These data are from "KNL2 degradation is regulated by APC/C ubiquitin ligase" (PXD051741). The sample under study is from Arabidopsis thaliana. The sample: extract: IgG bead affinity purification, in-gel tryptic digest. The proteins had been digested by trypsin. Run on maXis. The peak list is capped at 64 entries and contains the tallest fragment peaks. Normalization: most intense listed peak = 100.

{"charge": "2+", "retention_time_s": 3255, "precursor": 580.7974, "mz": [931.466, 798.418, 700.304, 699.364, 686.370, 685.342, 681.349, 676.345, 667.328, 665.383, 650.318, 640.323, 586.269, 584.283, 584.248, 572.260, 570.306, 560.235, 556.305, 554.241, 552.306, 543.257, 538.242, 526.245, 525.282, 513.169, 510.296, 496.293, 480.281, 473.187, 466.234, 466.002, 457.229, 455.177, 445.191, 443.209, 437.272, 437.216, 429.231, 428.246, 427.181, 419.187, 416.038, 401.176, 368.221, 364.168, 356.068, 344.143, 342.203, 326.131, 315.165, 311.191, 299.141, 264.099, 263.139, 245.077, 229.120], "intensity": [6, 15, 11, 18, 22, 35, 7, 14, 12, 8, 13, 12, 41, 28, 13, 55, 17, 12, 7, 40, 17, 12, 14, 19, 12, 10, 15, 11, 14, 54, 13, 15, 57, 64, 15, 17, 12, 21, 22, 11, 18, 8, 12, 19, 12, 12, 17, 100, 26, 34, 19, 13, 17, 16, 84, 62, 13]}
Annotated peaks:
344.143 → b3
455.177 → b4-H2O
457.229 → DEVL internal
572.260 → b5
473.187 → b4
554.241 → b5-H2O
685.342 → b6
326.131 → b3-H2O
342.203 → EVL internal
264.099 → y3
445.191 → a4
798.418 → b7
229.120 → b2
667.328 → b6-H2O
Call: EVDEVLLVGGM
Assignment confidence: 0.99
Modifications: none
Elemental formula: C50H85N11O18S
Neutral mass: 1159.580 Da
Specificity: one end was not made by the enzyme
Order taken from the database: E1-V2, G9-M11